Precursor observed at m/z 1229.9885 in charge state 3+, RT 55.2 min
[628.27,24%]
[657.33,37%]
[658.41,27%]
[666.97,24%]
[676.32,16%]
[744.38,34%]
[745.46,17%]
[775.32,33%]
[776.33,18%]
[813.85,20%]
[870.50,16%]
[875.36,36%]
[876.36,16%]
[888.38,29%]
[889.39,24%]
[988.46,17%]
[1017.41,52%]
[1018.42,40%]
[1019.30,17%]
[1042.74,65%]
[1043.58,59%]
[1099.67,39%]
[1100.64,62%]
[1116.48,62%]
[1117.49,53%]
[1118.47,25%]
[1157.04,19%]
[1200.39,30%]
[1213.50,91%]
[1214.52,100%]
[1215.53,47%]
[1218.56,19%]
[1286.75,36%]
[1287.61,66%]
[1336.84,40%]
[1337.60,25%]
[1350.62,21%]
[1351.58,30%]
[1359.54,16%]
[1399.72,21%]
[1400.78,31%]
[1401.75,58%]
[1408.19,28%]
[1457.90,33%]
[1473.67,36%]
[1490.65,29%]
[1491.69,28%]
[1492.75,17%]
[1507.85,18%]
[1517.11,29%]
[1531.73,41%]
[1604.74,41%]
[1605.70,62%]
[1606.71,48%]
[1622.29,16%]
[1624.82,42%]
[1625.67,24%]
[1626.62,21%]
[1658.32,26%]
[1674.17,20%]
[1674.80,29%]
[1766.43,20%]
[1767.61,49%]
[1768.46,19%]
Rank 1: (+229.16)-LVGEFLEVTC(+57.02)INPTFIC(+57.02)DHPQIMSPLAK(+229.16) - confident
Mods: a TMT 6/10/11-plex tag on the N-terminus, carbamidomethylation on C10, carbamidomethylation on C17 and a TMT 6/10/11-plex tag on K28
Formula: C161[13C]8H269N37[15N]2O46S3
Calculated monoisotopic mass: 3686.9280 Da
Source protein: Lysine--tRNA ligase (KARS1, Q15046)
Residues: 447-474
Order not shown by the fragments: L1-E4, V8-I11, P13-I16, C17-D18, P20-Q21, P25-K28
Fragment matches: 628.27 = b4+, 657.33 = y4+, 744.38 = y5+, 745.46 = y5+ isotope, 775.32 = b5+, 776.33 = b5+ isotope, 875.36 = y6+, 876.36 = y6+ isotope, 888.38 = b6+, 988.46 = y7+, 1017.41 = b7+, 1018.42 = b7+ isotope, 1042.74 = y16++, 1099.67 = y17++, 1116.48 = y8+ or b8+, 1213.50 = y9+, 1286.75 = y20++ or b20++, 1350.62 = y10+, 1359.54 = b10-H2O+, 1400.78 = y22++, 1490.65 = b11+, 1491.69 = b11+ isotope, 1604.74 = b12+, 1625.67 = y12+, 1626.62 = y12+ isotope

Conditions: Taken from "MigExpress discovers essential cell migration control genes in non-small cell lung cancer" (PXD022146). The sample is from Homo sapiens. Experimental condition: material: cultured cells (cell lysate); medium: RPMI with 10% FBS. Enzyme: trypsin. Fragmentation: CID; instrument: Orbitrap Fusion Lumos. The fragment scans are low resolution (about ±0.5 m/z).